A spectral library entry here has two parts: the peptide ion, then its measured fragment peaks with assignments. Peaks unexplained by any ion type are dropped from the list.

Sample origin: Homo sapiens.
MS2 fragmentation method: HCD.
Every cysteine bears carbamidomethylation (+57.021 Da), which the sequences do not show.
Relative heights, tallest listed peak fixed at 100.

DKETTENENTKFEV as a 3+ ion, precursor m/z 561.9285
102.055	67	immonium E
118.086	100	y(1)+
120.081	36	immonium F
216.097	12	int(NT)
226.082	15	int(EN-H2O)
226.118	27	b(2)-H2O+
229.118	32	y(2)-H2O+
230.149	14	int(TK)
231.097	10	int(ET)
244.093	20	int(EN)
244.129	21	b(2)+
277.118	16	int(FE)
355.161	14	b(3)-H2O+
373.173	22	b(3)+
456.207	10	b(4)-H2O+
474.221	22	b(4)+
491.260	10	int(NTKF)
522.291	20	y(4)+
557.255	17	b(5)-H2O+
575.268	13	b(5)+
623.342	25	y(5)+
686.298	12	b(6)-H2O+
704.312	26	b(6)+
710.817	10	b(12)-NH3++
719.330	15	b(12)++
720.352	10	y(6)-NH3+
737.384	22	y(6)+
818.347	14	b(7)+
947.392	11	b(8)+
P(correct): 99%

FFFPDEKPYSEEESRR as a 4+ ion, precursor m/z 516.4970
120.082	100	immonium F
136.077	2	immonium Y
175.120	8	y(1)+
185.093	3	int(PD-CO)
209.631	5	y(3)++
213.088	12	int(PD)
267.150	54	a(2)+
295.145	18	b(2)+
338.674	3	y(5)++
342.132	8	int(PDE)
384.849	3	y(9)+++
406.193	3	y(13)++++
446.712	6	y(7)++
508.905	7	y(12)+++
528.242	5	y(8)++
541.256	88	y(13)+++
568.259	3	y(9)-NH3++
576.770	77	y(9)++
590.277	19	y(14)+++
640.816	14	y(10)++
696.332	3	y(11)-H2O++
696.836	3	y(11)-H2O++ M+1
705.337	30	y(11)++
762.854	42	y(12)++
811.380	30	y(13)++
P(correct): 99%

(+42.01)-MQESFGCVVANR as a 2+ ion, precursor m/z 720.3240
101.072	49	immonium Q
102.055	42	immonium E
120.081	100	immonium F
146.063	35	a(1)+
174.058	52	b(1)+
175.120	78	y(1)+
302.120	50	b(2)+
360.198	51	y(3)+
459.266	42	y(4)+
500.181	32	b(4)-H2O+
775.388	82	y(7)+
922.453	46	y(8)+
1009.485	56	y(9)+
1138.525	36	y(10)+
P(correct): 99%